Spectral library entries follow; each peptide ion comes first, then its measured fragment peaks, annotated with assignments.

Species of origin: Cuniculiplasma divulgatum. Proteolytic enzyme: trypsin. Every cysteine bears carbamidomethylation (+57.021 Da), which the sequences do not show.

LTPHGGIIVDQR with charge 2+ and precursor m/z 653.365
<peaks>
[697.371,100%]
[669.367,73%]
[517.272,70%] "y4+"
[303.176,66%] "y2+"
[417.245,65%]
[187.142,63%] "a2+"
[244.090,60%]
[731.342,57%]
[343.805,53%]
[550.300,51%]
[441.800,50%]
[364.233,44%]
[949.414,41%]
[267.108,40%]
[656.829,36%]
[493.277,35%] "b10-H2O++"
[486.580,34%]
[189.120,33%]
[486.917,32%]
[324.130,31%]
[130.047,31%]
[676.379,29%] "b7+"
[857.483,28%] "y8+"
[418.206,26%] "y3+"
[169.132,23%]
[441.689,23%]
[166.058,23%]
[235.117,20%]
[546.304,20%] "y10++"
[584.278,18%]
[387.269,16%]
[377.217,16%]
[332.860,15%]
[460.667,15%]
[303.172,14%]
[692.861,14%]
[753.449,14%]
[421.172,14%]
[450.233,14%]
[502.763,14%]
[664.358,14%]
[69.066,13%]
[295.126,13%]
[472.175,13%]
[390.192,12%]
[556.290,12%]
[433.203,12%]
[666.221,11%]
[223.106,11%]
[459.695,10%]
[575.322,10%]
[462.244,10%]
[502.765,10%]
[389.814,10%]
[444.198,10%]
[488.691,10%]
[359.891,10%]
[685.351,9%]
[440.646,9%]
[640.339,9%]
[342.144,9%]
[437.695,9%]
[684.339,9%]
[788.113,9%]
[595.299,9%]
[497.773,9%] "y9++"
[563.290,9%] "b6+"
[597.256,9%]
[468.156,8%]
[712.322,8%]
[142.120,8%]
[238.869,8%]
[426.653,8%]
[280.100,7%]
[606.770,7%]
[437.232,7%]
[696.265,7%]
[161.091,7%]
[611.312,7%]
[695.348,7%]
</peaks>
Chance of being right: 0.99

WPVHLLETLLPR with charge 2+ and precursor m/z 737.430
<peaks>
[1473.850,100%] "precursor+"
[1287.782,26%] "y11+"
[520.766,21%]
[486.283,21%]
[599.387,19%] "y5+"
[159.089,17%] "imm. W"
[170.058,15%]
[1023.593,14%]
[954.603,14%] "y8+"
[728.433,14%]
[841.519,13%] "y7+"
[498.338,12%] "y4+"
[385.253,12%] "y3+"
[272.169,12%] "y2+"
[777.452,12%]
[876.521,11%]
[723.392,11%]
[739.862,10%]
[1091.656,9%] "y9+"
[729.429,9%]
[1205.551,9%]
[255.143,8%] "y2-NH3+"
[1106.480,8%]
[790.086,7%]
[748.424,6%]
[899.120,6%]
[555.246,5%]
[820.416,5%]
[630.381,5%]
[753.911,5%]
[503.236,5%]
[732.384,5%]
[536.737,5%]
[1091.662,5%]
[906.762,5%]
[485.950,5%]
[769.367,5%]
[731.714,5%]
[769.353,5%]
[1042.511,5%]
[475.246,4%]
[480.610,4%]
[132.078,4%]
[1296.698,4%]
[526.191,4%]
[858.453,4%]
[110.068,4%]
[344.179,4%] "int(LET)"
[517.294,4%]
[768.857,4%]
[862.410,4%]
[829.717,4%]
[458.149,4%]
[175.116,4%] "y1+"
[251.149,4%]
[724.721,3%]
[909.442,3%]
[547.722,3%]
[343.806,3%]
[763.375,3%]
[476.161,3%]
[663.384,3%]
[851.664,3%]
[633.976,3%]
[1190.741,3%] "y10+"
[722.300,3%]
[512.677,3%]
[715.340,3%]
[223.154,3%]
[588.291,3%]
[886.397,3%]
[446.259,3%]
[918.481,3%]
[245.074,3%]
[820.755,3%]
[588.337,3%]
[913.780,3%]
[939.465,3%]
[492.194,3%]
[899.447,3%]
[587.960,3%]
[938.435,3%]
[937.779,3%]
[615.057,3%]
[623.229,3%]
[1006.822,3%]
[530.277,3%]
[626.274,2%]
[767.860,2%]
[187.142,2%]
[698.418,2%]
[783.346,2%]
[880.828,2%]
[974.134,2%]
[728.430,2%] "y6+"
[930.432,2%]
[855.395,2%]
[616.316,2%]
[786.184,2%]
[582.312,2%]
</peaks>
Chance of being right: 0.99

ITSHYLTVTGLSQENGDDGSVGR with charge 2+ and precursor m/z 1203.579
<peaks>
[2406.160,100%] "precursor+"
[876.384,10%] "y9+"
[1073.560,9%] "b10+"
[1005.430,8%] "y10+"
[773.339,7%]
[762.339,6%] "y8+"
[1220.523,4%] "y12+"
[1308.560,4%]
[1133.487,4%] "y11+"
[915.495,4%] "b8+"
[1530.786,4%] "b14+"
[1186.654,3%] "b11+"
[1141.582,3%]
[1273.681,3%] "b12+"
[590.289,2%] "y6+"
[1055.557,2%] "b10-H2O+"
[715.376,2%] "b6+"
[771.425,2%]
[610.760,2%] "y12++"
[812.357,2%]
[475.258,2%] "y5+"
[897.486,2%] "b8-H2O+"
[816.423,2%] "b7+"
[1324.531,2%]
[1335.679,2%]
[1016.543,2%] "b9+"
[232.137,1%] "y2+"
[761.418,1%]
[774.372,1%]
[705.319,1%] "y7+"
[774.699,1%]
[2175.034,1%] "b21+"
[646.306,1%]
</peaks>
Chance of being right: 0.99